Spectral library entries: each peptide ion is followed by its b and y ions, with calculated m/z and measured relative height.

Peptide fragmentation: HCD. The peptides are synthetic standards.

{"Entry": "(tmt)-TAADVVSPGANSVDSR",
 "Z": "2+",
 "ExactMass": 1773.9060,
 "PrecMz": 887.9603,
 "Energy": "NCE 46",
 "mzs": [175.119,262.151,331.218,377.178,402.255,473.292,476.246,563.278,588.319,677.321,687.387,748.358,786.456,805.380,873.488,902.433,989.465,1088.533,1187.601],
 "intensities": [240,1000,280,30,200,110,10,30,960,10,230,10,80,10,40,40,20,10,30],
 "annotation": ["y1","y2","b1","y3","b2","b3","y4","y5","b4","y6","b5","y7","b6","y8","b7","y9","y10","y11","y12"]}

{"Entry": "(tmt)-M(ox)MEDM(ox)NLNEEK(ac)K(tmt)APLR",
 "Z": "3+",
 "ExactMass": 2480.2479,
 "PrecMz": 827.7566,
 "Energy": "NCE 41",
 "mzs": [175.119,288.203,385.256,407.279,456.293,492.332,508.246,556.853,621.374,637.289,678.396,734.938,752.316,791.959,813.551,1112.699,1241.741,1355.784,1468.869],
 "intensities": [1000,50,610,100,530,330,140,320,90,80,160,130,180,120,150,110,100,190,70],
 "annotation": ["y1","y2","y3","y5^2","y4","y6^2","b2","y7^2","y8^2","b3","y9^2","y10^2","b4","y11^2","y5","y7","y8","y9","y10"]}

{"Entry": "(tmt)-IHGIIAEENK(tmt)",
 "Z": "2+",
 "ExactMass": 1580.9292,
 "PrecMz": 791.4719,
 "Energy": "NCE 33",
 "mzs": [343.254,376.276,480.313,490.319,537.335,619.361,620.348,650.419,748.404,763.503,819.441,834.540,932.525,963.582,1045.609,1092.625,1102.631,1206.668,1239.689],
 "intensities": [1000,220,540,350,380,270,470,500,280,260,550,150,430,100,100,100,440,50,440],
 "annotation": ["b1","y1","b2","y2","b3","y3","y9^2","b4","y4","b5","y5","b6","y6","b7","y7","b8","y8","b9","y9"]}

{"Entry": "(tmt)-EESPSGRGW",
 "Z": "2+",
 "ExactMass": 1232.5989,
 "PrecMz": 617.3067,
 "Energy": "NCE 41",
 "mzs": [205.097,262.119,359.213,418.220,438.204,475.241,486.751,488.255,515.262,575.287,659.326,672.340,746.358,759.372,816.394,875.401],
 "intensities": [250,280,420,40,90,70,280,600,140,1000,350,40,690,330,320,470],
 "annotation": ["y1","y2","b1","y3","y8^2","y4","b7^2","b2","b8^2","b3","y6","b4","y7","b5","b6","y8"]}

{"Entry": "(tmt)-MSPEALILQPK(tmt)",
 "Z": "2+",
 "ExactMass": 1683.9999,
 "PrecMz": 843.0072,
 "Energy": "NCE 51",
 "mzs": [361.211,376.276,448.243,473.328,545.295,674.338,745.375,858.459,971.543],
 "intensities": [1000,390,840,580,30,960,630,180,20],
 "annotation": ["b1","y1","b2","y2","b3","b4","b5","b6","b7"]}